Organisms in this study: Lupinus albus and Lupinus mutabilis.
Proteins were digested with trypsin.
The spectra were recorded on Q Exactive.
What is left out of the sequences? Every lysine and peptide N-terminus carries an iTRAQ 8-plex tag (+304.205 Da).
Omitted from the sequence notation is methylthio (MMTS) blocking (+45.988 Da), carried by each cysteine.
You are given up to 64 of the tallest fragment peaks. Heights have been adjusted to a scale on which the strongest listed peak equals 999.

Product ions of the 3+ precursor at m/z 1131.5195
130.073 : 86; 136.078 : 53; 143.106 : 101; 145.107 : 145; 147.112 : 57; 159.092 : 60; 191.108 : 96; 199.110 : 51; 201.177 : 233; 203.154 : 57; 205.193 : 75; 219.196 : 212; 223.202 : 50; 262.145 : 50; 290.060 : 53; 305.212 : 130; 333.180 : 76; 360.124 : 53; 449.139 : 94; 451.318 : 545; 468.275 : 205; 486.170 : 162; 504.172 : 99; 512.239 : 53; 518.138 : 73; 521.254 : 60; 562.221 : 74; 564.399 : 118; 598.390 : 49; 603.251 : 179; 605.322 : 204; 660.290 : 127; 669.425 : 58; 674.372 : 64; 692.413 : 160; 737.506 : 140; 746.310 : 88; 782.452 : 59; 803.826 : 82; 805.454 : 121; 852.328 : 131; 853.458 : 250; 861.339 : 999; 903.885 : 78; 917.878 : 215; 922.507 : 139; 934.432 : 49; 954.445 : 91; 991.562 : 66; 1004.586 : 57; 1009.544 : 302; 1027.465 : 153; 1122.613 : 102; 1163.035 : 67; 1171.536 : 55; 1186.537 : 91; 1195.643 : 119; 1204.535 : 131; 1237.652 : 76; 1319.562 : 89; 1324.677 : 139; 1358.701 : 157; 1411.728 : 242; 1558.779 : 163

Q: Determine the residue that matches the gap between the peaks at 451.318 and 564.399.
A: Observed difference: 113.081. Matching residue: leucine or isoleucine (L/I). Residue mass: 113.084.

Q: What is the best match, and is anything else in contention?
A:
#1 YHSLCSYN[Deamidated]GDDDLFSSDLSDDQLK - 0.99

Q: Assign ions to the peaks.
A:
mz,ion
451.318,y1
564.399,y2
922.507,y5
1009.544,y6
1122.613,y7
1237.652,y8
1324.677,y9
1411.728,y10
1558.779,y11
468.275,b1
805.454,b4
954.445,b5
1204.535,b7
1319.562,b8
660.290,b8++
746.310,b10++
803.826,b11++
861.339,b12++
917.878,b13++
512.239,b6-H2O++
1186.537,b7-H2O
852.328,b12-H2O++
136.078,imm. Y
305.212,cleaved tag

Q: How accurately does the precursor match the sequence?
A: That is an error of +1.3 ppm, since the calculated m/z is 1131.5180.

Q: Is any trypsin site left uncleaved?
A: The peptide contains none.